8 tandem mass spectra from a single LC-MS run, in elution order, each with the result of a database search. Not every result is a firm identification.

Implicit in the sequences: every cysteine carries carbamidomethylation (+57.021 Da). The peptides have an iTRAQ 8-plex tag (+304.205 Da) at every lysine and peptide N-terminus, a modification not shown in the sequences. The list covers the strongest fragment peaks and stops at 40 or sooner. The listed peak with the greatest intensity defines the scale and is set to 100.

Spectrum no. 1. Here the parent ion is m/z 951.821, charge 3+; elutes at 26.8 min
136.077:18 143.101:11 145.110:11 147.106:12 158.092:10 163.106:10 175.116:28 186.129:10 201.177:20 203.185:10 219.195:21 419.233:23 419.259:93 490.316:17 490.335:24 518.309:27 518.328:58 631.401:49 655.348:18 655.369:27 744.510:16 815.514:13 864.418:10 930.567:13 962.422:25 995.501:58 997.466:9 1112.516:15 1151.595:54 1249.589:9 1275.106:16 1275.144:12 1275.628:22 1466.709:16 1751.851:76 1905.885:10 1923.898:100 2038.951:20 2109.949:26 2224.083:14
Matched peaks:
y17 1923.898
b1 419.259
y15 1751.851
y8 995.501
b2 518.328
y9 1151.595
b3 631.401
y1 175.116
y19 2109.949
a2 490.335
y18 2038.951
Imm-Y 136.077
y5 655.348
b4 744.510
y12 1466.709
b21-NH3²⁺ 1275.106
b6 930.567
b5 815.514
y17-H2O 1905.885
y1-NH3 158.092
y10-NH3 1249.589
Possible sequences:
1) NVIIAN(+0.98)GDGVEEADRPNEGFYIR	98%

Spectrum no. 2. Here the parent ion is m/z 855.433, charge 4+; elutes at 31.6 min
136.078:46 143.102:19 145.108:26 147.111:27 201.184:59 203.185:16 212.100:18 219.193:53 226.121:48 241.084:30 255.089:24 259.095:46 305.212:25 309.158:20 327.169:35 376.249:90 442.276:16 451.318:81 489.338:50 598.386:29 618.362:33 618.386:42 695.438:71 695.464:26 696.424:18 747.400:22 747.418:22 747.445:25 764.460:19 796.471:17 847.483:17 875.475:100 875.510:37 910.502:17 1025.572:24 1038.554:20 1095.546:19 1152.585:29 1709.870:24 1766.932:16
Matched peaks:
b5 875.475
b1 376.249
y1 451.318
y3 695.438
b2 489.338
Imm-Y 136.078
b3 618.386
int(PQT) 327.169
b8 1152.585
y2 598.386
intact tag 305.212
y6 1025.572
b4 747.418
b6 1038.554
int(PQT-H2O) 309.158
b7 1095.546
a5 847.483
y13 1766.932
Possible sequences:
1) ALEEQYGGEEELPQTNPGFN(+0.98)NTPFK	35%
2) ALEEQYGGEEELPQTNPGFNN(+0.98)TPFK	30%
3) ALEEQYGGEEELPQTNPGFNNTPFK with an M+1 precursor	20%
4) ALEEQYGGEEELPQTN(+0.98)PGFNNTPFK	5%

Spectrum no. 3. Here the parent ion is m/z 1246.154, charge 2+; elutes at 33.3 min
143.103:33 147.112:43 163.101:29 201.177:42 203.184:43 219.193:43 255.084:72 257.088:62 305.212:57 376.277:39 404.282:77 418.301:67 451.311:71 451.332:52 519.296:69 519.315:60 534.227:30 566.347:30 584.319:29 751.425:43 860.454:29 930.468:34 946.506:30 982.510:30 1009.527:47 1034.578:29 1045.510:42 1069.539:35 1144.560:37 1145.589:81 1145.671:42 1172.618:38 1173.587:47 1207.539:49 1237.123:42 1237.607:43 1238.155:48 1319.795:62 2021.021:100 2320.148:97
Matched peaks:
y1 451.311
b1 418.301
intact tag 305.212
b7 1009.527
y4 751.425
y2 566.347
b6-H2O 860.454
Possible sequences:
1) LGMGTNMYPSASLLGQDK	45%
2) LGMGTNMYPSSALLGQDK	30%
The fragments do not clearly separate these candidates.

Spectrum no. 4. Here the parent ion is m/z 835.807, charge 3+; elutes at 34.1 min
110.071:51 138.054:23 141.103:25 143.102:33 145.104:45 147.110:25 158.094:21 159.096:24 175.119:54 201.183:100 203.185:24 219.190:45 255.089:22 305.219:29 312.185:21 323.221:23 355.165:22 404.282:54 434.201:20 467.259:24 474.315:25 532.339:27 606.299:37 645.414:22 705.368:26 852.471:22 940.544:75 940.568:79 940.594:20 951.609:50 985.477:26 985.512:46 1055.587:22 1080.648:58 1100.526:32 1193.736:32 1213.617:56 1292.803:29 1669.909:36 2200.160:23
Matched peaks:
b4 1080.648
b1 404.282
y1 175.119
b3 951.609
y10 1100.526
b5 1193.736
y1-NH3 158.094
Possible sequences:
1) VKDELIVDGN(-17.03)DIELVSR	30%
2) VKDELVIDGN(-17.03)DIELVSR	5%
The order of two neighbouring residues is in doubt.

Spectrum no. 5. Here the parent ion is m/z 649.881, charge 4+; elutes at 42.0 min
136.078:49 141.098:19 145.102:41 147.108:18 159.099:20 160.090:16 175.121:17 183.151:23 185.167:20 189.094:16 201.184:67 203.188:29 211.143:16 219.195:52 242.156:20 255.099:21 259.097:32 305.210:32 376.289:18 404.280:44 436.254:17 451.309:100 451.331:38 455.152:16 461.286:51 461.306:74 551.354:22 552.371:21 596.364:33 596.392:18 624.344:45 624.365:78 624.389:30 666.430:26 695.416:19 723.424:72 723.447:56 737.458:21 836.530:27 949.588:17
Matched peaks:
y1 451.309
b3 624.365
b2 461.306
b4 723.424
Imm-Y 136.078
b1 404.280
a3 596.364
intact tag 305.210
b5 836.530
y8-H2O²⁺ 551.354
y2 552.371
y4 737.458
a1 376.289
y6 949.588
Possible sequences:
1) VGYVIQGNN(+0.98)GVAGIVLANTK	70%
2) VGYVIQGN(+0.98)NGVAGIVLANTK	15%
3) VGYVIQGNNGVAGIVLANTK with an M+1 precursor	5%
The 1 Da shift has two readings: isotope or deamidation.

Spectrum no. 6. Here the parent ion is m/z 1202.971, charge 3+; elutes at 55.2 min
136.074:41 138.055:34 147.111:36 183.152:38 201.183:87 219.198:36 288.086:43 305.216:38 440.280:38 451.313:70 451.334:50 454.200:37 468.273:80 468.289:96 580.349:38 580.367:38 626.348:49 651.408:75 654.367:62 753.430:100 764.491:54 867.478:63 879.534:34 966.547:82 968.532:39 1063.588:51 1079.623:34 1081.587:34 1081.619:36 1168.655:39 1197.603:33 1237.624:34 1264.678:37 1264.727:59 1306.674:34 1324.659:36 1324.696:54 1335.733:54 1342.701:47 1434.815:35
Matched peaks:
b3 753.430
y6 966.547
b1 468.273
y3 651.408
y1 451.313
b4 867.478
b2 654.367
y9 1264.727
y4 764.491
b9-H2O 1324.696
y10 1335.733
b6-H2O 1063.588
b9 1342.701
int(N(+0.98)GD) 288.086
Imm-Y 136.074
b7 1168.655
b5 968.532
y2 580.367
a1 440.280
intact tag 305.216
y11 1434.815
y7 1079.623
b6 1081.587
Possible sequences:
1) YWVNTLSSSPLLGN(+0.98)GDYVAGQISDLAEK	55%
2) YWVNTLSSSPLLGNGDYVAGQISDLAEK with an M+1 precursor	30%
The 1 Da shift has two readings: isotope or deamidation.

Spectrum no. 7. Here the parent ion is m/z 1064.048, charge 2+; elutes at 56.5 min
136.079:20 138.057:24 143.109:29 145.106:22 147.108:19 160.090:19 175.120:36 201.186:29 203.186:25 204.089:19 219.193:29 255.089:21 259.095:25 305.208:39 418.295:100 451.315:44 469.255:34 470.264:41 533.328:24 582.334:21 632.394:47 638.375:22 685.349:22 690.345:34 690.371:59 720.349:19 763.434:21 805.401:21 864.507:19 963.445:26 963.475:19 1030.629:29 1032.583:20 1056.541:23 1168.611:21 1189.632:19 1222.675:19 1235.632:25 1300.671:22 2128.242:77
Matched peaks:
b1 418.295
b3 632.394
y1 175.120
y3 469.255
b4 763.434
Possible sequences:
1) LVDMESSYLTVDFFR with an M+1 precursor	80%

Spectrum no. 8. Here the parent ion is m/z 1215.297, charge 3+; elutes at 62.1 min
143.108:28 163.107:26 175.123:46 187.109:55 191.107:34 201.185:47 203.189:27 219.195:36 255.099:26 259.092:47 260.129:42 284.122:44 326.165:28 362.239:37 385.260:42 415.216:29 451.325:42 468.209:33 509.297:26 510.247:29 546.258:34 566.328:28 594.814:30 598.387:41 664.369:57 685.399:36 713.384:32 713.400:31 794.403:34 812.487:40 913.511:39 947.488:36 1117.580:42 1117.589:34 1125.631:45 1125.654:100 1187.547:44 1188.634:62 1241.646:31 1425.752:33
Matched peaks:
b8 1188.634
y1 175.123
y10 1125.631
y3 385.260
y5 598.387
b6 913.511
b1 362.239
a4 685.399
y13-NH3 1425.752
b4 713.400
b3 566.328
b2 509.297
Possible sequences:
1) GFGFVTFQTAEDVEAALNAMN(+0.98)GVEIEGRPLR	45%
2) GFGFVTFQTAEDVEAALNAMNGVEIEGRPLR with an M+1 precursor	40%
The 1 Da shift has two readings: isotope or deamidation.

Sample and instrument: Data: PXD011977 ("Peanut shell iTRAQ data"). Species of origin: Arachis hypogaea. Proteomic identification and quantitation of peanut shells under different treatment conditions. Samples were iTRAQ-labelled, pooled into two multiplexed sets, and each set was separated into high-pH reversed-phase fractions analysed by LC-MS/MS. Peptides were generated by digestion with trypsin. MS/MS acquired on TripleTOF 5600.